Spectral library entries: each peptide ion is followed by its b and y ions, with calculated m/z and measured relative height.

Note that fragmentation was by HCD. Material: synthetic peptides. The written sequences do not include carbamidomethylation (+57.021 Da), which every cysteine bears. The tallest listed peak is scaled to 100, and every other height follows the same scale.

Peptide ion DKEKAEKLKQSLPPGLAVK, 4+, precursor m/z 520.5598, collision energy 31
341.218 / 100 = y7^2
681.429 / 89 = y7
584.377 / 88 = y6
466.937 / 42 = b12^3
699.901 / 40 = b12^2
499.287 / 27 = b13^3
147.113 / 20 = y1
487.324 / 15 = y5
643.359 / 13 = b11^2
292.692 / 10 = y6^2
244.129 / 8 = b2
429.242 / 8 = b11^3
599.843 / 8 = b10^2
244.166 / 7 = y5^2
317.218 / 7 = y3
373.172 / 7 = b3
246.181 / 4 = y2
415.224 / 4 = b7^2
501.267 / 4 = b4
535.814 / 4 = b9^2
588.340 / 4 = b16^3
400.231 / 3 = b10^3
430.302 / 3 = y4
471.766 / 3 = b8^2
572.304 / 3 = b5
351.177 / 2 = b6^2
505.306 / 2 = y10^2
531.638 / 2 = b14^3
645.042 / 2 = b18^3
748.428 / 2 = b13^2
942.525 / 2 = b8
881.545 / 1 = y9

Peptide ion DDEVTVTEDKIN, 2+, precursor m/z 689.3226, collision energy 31
360.104 / 100 = b3
719.357 / 47 = y6
919.473 / 46 = y8
231.061 / 41 = b2
133.061 / 21 = y1
459.172 / 21 = b4
818.425 / 18 = y7
560.220 / 14 = b5
489.267 / 12 = y4
618.309 / 12 = y5
374.240 / 9 = y3
1018.542 / 7 = y9
1245.584 / 6 = b11
246.145 / 4 = y2
659.288 / 3 = b6
760.336 / 2 = b7
574.296 / 1 = y10^2
1147.584 / 1 = y10

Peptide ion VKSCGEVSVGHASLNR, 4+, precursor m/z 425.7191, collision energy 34
560.315 / 100 = y5
470.752 / 60 = y9^2
489.278 / 58 = y4
377.701 / 56 = y7^2
754.395 / 56 = y7
349.191 / 43 = y6^2
427.236 / 21 = y8^2
661.297 / 21 = b6
175.119 / 19 = y1
697.374 / 17 = y6
520.286 / 13 = y10^2
402.246 / 7 = y3
940.496 / 7 = y9
228.171 / 6 = b2
289.162 / 5 = y2
853.464 / 5 = y8
532.255 / 4 = b5
613.318 / 4 = y12^2
331.152 / 3 = b6^2
315.203 / 2 = b3
736.849 / 2 = y14^2
252.137 / 1 = y7^3
266.631 / 1 = b5^2
584.807 / 1 = y11^2
760.366 / 1 = b7

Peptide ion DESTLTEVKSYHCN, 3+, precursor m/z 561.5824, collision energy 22
719.835 / 100 = y12^2
245.077 / 35 = b2
676.319 / 21 = y11^2
569.253 / 12 = y9^2
625.795 / 12 = y10^2
332.109 / 4 = b3
133.061 / 3 = y1
293.091 / 3 = y2
454.208 / 3 = y7^2
518.729 / 3 = y8^2
680.246 / 1 = y5

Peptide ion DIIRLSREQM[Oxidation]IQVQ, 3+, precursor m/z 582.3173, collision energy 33
147.076 / 100 = y1
750.404 / 77 = b12^2
629.832 / 36 = b10^2
686.374 / 28 = b11^2
246.145 / 24 = y2
799.938 / 18 = b13^2
556.315 / 17 = b9^2
229.118 / 9 = b2
492.285 / 2 = b8^2

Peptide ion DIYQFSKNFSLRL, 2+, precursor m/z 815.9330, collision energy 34
1111.626 / 100 = y9
964.557 / 90 = y8
229.118 / 78 = b2
749.430 / 66 = y6
701.878 / 45 = y11^2
1239.684 / 36 = y10
877.525 / 34 = y7
392.182 / 33 = b3
635.388 / 26 = y5
488.319 / 24 = y4
288.203 / 14 = y2
556.317 / 14 = y9^2
620.346 / 12 = y10^2
401.287 / 10 = y3
520.240 / 10 = b4
132.102 / 9 = y1
1402.748 / 9 = y11
439.266 / 5 = y7^2
482.782 / 5 = y8^2
667.309 / 5 = b5
758.420 / 5 = y12^2
996.479 / 2 = b8